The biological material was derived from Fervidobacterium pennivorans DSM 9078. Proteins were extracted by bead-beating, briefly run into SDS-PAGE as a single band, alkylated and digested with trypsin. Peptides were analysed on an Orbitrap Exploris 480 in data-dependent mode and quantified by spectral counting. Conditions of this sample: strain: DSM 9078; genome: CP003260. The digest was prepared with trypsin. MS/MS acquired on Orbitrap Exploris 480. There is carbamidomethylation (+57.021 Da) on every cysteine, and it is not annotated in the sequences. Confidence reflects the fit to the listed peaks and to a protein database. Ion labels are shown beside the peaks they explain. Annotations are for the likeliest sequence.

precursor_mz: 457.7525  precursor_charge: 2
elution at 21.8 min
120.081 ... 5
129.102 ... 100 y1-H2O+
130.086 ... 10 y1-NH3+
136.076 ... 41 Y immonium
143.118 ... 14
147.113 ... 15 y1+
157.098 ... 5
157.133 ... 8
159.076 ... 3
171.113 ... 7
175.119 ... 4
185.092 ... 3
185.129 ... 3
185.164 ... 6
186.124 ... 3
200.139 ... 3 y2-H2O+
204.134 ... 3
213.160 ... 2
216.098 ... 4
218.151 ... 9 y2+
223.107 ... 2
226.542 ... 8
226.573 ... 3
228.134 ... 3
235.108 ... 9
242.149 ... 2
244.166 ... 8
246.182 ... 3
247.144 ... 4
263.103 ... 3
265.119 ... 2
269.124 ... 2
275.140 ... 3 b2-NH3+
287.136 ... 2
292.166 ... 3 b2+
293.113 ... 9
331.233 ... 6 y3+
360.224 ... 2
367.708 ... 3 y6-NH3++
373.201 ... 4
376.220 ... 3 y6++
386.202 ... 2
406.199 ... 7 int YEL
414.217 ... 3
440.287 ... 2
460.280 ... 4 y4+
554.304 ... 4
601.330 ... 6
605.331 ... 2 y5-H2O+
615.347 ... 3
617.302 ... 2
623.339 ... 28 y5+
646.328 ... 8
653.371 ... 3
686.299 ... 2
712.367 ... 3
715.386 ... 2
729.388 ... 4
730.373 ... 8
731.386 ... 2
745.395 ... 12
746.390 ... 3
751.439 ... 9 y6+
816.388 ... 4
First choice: YKYELAK, 0.99
Modified residues: none; Formula: C44H67N9O12; Monoisotopic mass: 913.4909 Da; Cleavages seen: 6 of 6; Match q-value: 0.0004; Protein match: Translation initiation factor IF-3 (infC, H9UA51); Protein positions: 48-54; Taxon: Fervidobacterium pennivorans; Stretches of unproven order: none